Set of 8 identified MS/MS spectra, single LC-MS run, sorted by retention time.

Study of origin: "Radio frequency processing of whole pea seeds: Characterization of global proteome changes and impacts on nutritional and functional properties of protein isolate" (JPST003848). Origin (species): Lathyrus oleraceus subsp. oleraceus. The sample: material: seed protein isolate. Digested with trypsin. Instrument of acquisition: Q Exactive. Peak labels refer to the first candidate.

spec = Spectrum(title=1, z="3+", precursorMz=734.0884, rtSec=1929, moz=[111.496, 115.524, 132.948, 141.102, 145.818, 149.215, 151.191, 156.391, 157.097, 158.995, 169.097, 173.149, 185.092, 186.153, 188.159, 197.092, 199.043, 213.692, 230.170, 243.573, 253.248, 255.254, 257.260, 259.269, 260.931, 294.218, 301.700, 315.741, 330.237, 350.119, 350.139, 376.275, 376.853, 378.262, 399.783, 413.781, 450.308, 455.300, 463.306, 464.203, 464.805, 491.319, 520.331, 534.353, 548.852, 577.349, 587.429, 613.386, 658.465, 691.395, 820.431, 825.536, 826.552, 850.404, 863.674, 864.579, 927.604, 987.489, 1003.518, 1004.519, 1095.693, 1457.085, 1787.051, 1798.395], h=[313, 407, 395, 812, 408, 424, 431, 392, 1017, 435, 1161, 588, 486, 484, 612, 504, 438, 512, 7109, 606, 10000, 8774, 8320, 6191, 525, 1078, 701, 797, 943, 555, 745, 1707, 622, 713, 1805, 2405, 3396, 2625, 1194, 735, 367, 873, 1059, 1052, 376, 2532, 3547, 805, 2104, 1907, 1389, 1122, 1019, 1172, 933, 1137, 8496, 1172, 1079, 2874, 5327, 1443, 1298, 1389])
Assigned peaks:
376.28: y1
463.31: y2
520.33: y3
577.35: y4
691.40: y5
820.43: y6
1004.52: y8
587.43: b1
294.22: b1^2
658.47: b2
378.26: b3^2
826.55: b4
413.78: b4^2
927.60: b5
1095.69: b7
987.49: y8-17
455.30: b5-18^2
230.17: cleaved tag
Proposed peptides: {"[TMT6plex]-K[TMT6plex]APATPATPSENGGSK[TMT6plex]": 0.99}

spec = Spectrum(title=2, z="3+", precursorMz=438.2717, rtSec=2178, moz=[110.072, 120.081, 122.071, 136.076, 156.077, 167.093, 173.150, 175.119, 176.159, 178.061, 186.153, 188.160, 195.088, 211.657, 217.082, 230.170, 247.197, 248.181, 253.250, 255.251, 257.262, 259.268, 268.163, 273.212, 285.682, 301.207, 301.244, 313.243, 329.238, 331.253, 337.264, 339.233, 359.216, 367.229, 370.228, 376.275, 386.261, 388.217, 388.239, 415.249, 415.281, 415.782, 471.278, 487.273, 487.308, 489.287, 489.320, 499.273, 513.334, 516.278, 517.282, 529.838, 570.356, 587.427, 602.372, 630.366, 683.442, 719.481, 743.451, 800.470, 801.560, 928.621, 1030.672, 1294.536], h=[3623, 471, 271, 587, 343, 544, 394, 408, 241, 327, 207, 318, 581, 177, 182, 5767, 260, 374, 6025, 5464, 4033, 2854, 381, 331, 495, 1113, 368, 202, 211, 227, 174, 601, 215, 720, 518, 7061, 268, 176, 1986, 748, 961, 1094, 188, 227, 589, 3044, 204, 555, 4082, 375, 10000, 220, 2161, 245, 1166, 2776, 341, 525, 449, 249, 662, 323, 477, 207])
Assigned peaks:
376.28: y1
513.33: y2
570.36: y3
285.68: y3^2
683.44: y4
301.21: b1
388.24: b2
517.28: b3
630.37: b4
743.45: b5
800.47: b6
370.23: b2-18
499.27: b3-18
273.21: a1
489.29: a3
602.37: a4
167.09: int GH-28
195.09: int GH
217.08: int SE
110.07: imm H
230.17: cleaved tag
Proposed peptides: {"[TMT6plex]-ASEILGHK[TMT6plex]": 0.99}

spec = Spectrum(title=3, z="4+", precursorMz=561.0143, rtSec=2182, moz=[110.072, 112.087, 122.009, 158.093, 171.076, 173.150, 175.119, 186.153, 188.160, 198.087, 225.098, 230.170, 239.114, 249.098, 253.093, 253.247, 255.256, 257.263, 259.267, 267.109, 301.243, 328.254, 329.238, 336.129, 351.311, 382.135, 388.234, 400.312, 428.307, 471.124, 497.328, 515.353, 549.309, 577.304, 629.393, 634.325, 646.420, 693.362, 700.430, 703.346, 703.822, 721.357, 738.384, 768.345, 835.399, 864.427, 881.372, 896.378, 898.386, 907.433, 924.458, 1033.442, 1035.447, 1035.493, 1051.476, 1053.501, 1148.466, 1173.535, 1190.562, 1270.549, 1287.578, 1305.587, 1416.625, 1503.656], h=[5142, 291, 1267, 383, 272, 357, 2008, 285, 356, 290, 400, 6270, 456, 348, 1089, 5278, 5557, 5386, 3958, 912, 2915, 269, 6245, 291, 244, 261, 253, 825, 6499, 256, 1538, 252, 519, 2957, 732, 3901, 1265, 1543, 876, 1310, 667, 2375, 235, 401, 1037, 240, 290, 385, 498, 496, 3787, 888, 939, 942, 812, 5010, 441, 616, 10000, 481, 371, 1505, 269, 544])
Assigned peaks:
175.12: y1
646.42: y3
388.23: y4^2
924.46: y5
1053.50: y6
1190.56: y7
1305.59: y8
703.82: y9^2
329.24: b1
428.31: b2
577.30: b3
634.33: b4
721.36: b5
835.40: b6
1051.48: b8
158.09: y1-17
515.35: y2-17
629.39: y3-17
907.43: y5-17
1035.49: y6-18
1173.54: y7-17
1287.58: y8-18
1503.66: y10-17
703.35: b5-18
301.24: a1
400.31: a2
549.31: a3
693.36: a5
225.10: int DH-28
239.11: int HE-28
249.10: int HE-18
253.09: int DH
267.11: int HE
382.14: int DHE
110.07: imm H
112.09: imm R-17
230.17: cleaved tag
Proposed peptides: {"[+229.1629]-VVC[+45.9877]GSNTDHEC[+45.9877]ENK[+229.1629]R": 0.90}

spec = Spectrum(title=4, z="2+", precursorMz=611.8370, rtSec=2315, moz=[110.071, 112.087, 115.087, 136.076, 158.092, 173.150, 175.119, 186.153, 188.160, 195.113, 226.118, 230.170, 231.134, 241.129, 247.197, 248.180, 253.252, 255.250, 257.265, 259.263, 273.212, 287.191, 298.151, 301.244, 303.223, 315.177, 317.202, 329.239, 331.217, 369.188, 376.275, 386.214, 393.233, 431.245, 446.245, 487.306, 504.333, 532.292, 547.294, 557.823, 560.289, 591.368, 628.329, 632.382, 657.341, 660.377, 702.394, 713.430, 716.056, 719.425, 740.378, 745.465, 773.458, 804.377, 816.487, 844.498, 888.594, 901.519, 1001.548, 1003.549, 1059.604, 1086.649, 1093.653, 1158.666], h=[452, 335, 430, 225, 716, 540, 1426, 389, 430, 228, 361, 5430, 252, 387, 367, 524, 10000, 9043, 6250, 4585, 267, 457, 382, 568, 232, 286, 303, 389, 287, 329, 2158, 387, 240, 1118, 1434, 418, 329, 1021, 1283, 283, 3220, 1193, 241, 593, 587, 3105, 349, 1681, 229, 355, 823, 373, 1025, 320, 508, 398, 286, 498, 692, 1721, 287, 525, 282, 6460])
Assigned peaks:
175.12: y1
331.22: b1
446.25: b2
547.29: b3
660.38: b4
773.46: b5
844.50: b6
901.52: b7
158.09: y1-17
315.18: y3-64
386.21: y4-64
713.43: y7-64
303.22: a1
632.38: a4
745.47: a5
112.09: imm R-17
230.17: cleaved tag
Proposed peptides: {"[TMT6plex]-TDTLLAGM[Oxidation]R": 0.90}

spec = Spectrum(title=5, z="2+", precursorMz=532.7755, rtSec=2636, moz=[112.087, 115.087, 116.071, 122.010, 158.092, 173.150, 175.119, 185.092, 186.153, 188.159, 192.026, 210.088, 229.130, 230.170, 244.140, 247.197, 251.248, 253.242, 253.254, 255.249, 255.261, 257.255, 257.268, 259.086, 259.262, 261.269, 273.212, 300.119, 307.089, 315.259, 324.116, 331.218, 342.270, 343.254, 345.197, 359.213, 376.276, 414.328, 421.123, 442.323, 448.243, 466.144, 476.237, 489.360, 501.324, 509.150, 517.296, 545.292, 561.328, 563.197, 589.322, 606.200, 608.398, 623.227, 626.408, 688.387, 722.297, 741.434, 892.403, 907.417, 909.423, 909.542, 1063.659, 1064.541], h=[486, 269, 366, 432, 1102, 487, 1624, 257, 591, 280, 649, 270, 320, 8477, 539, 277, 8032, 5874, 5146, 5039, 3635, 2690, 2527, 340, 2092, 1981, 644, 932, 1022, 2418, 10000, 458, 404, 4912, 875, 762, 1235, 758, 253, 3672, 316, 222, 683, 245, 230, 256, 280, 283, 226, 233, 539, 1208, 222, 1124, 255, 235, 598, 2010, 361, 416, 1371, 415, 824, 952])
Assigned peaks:
175.12: y1
324.12: y2
623.23: y5
722.30: y6
343.25: b1
442.32: b2
626.41: b4
741.43: b5
158.09: y1-17
307.09: y2-17
509.15: y4-17
606.20: y5-17
608.40: b4-18
315.26: a1
414.33: a2
1064.54: precursor
300.12: int PSD
112.09: imm R-17
230.17: cleaved tag
Proposed peptides: {"[+229.1629]-IVPSDC[+45.9877]R": 0.90}

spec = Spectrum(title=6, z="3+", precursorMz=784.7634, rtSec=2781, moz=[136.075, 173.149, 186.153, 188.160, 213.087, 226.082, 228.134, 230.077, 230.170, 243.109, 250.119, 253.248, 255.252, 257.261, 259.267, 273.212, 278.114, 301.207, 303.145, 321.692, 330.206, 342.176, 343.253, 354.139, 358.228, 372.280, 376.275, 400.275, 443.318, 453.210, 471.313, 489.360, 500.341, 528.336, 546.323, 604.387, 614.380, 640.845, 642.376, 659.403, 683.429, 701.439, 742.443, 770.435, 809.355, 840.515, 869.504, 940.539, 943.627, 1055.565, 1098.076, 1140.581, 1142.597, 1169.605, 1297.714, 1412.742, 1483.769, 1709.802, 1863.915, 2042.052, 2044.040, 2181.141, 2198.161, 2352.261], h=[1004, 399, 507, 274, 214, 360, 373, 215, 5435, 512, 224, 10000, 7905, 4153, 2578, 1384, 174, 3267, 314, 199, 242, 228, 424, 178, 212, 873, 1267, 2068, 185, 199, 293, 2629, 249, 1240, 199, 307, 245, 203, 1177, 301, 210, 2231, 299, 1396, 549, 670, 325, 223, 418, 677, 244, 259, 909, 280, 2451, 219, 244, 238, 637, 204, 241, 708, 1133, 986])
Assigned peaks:
376.28: y1
489.36: y2
604.39: y3
701.44: y4
1297.71: y8
1412.74: y9
1483.77: y10
301.21: b1
400.28: b2
528.34: b3
642.38: b4
770.44: b5
869.50: b6
940.54: b7
1055.57: b8
1169.61: b9
1863.92: b14
683.43: y4-18
840.52: y5-17
640.85: y8-17^2
273.21: a1
372.28: a2
500.34: a3
614.38: a4
742.44: a5
2352.26: precursor
342.18: int VQN
136.08: imm Y
230.17: cleaved tag
Proposed peptides: {"[TMT6plex]-AVQNQVADNYYRPDLK[TMT6plex]": 0.99}

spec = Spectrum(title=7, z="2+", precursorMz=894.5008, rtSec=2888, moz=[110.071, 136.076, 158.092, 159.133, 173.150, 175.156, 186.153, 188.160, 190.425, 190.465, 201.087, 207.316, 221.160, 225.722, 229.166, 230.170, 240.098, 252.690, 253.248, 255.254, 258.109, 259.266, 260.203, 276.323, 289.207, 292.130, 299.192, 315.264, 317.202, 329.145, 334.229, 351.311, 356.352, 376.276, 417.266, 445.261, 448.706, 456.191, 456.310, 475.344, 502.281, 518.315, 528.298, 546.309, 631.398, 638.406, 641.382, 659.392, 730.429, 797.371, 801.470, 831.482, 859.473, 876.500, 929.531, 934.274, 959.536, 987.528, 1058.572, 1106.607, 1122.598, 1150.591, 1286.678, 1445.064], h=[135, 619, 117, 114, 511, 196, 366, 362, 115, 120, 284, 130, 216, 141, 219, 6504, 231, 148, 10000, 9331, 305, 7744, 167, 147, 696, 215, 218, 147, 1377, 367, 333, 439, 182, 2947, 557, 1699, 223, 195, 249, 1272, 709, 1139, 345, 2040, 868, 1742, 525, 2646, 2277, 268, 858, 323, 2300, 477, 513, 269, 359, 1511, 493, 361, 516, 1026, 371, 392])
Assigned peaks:
376.28: y1
475.34: y2
638.41: y3
801.47: y4
929.53: y5
1058.57: y6
317.20: b1
445.26: b2
546.31: b3
659.39: b4
730.43: b5
859.47: b6
987.53: b7
1150.59: b8
528.30: b3-18
641.38: b4-18
289.21: a1
417.27: a2
518.32: a3
631.40: a4
831.48: a6
959.54: a7
1122.60: a8
329.15: int AEQ
136.08: imm Y
230.17: cleaved tag
Proposed peptides: {"[TMT6plex]-SQTLAEQYYVK[TMT6plex]": 0.99}

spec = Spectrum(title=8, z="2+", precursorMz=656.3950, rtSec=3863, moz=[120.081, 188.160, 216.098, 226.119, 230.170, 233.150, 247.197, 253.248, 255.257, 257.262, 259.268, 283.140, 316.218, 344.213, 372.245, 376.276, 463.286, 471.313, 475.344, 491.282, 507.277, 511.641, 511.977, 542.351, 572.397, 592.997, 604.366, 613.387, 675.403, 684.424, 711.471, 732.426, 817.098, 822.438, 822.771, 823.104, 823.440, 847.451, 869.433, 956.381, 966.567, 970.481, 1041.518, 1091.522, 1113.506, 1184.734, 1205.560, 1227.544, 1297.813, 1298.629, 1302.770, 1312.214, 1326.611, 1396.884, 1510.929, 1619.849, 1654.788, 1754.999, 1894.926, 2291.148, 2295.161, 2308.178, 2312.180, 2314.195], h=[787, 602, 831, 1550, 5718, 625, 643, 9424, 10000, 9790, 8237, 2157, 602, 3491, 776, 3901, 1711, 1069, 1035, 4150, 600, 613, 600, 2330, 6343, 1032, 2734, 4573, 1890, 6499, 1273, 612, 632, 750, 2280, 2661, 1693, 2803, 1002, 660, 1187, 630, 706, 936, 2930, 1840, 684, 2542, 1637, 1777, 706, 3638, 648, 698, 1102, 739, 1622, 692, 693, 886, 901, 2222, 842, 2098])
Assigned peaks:
233.15: y2
372.25: b2
471.31: b3
542.35: b4
613.39: b5
684.42: b6
966.57: b9
230.17: cleaved tag
Proposed peptides: {"[TMT6plex]-AAVAAAPQGLTI": 0.90}